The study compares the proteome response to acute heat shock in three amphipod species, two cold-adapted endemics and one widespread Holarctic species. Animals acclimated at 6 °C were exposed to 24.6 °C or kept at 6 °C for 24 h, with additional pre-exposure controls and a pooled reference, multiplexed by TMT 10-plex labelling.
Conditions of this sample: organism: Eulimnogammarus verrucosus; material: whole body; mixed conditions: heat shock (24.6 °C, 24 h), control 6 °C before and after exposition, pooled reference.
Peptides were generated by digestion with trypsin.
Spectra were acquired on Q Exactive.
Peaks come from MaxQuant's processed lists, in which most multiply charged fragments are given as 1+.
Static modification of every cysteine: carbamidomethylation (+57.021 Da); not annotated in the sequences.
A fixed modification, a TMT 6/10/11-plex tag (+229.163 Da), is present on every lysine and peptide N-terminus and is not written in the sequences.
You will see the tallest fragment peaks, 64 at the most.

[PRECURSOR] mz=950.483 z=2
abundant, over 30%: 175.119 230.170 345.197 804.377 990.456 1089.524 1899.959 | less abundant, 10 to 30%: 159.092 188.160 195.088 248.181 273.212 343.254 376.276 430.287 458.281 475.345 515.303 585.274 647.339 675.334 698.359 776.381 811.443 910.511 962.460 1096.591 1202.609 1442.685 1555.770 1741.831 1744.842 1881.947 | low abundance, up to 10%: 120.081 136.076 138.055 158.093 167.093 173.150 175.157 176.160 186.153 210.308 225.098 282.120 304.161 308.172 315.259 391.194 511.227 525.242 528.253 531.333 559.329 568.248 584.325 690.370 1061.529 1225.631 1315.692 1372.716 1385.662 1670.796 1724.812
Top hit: DLGCEWVILGHSER (0.99)
Mods: only the fixed ones
Cleavages seen: 13 of 13
Precursor neutral mass: 1898.951 Da
Annotated peaks:
mz,ion
175.119,y1
304.161,y2
391.194,y3
528.253,y4
585.274,y5
698.359,y6
811.443,y7
910.511,y8
1096.591,y9
1225.631,y10
1385.662,y11
1442.685,y12
1555.770,y13
345.197,b1
458.281,b2
515.303,b3
675.334,b4
804.377,b5
990.456,b6
1089.524,b7
1202.609,b8
1315.692,b9
1372.716,b10
158.093,y1-NH3
511.227,y4-NH3
568.248,y5-NH3
430.287,a2
647.339,a4
776.381,a5
962.460,a6
1061.529,a7
1899.959,prec
167.093,internal-GH-CO
195.088,internal-GH
225.098,internal-HS
282.120,internal-GHS
308.172,internal-LGH
159.092,immonium W
230.170,intact tag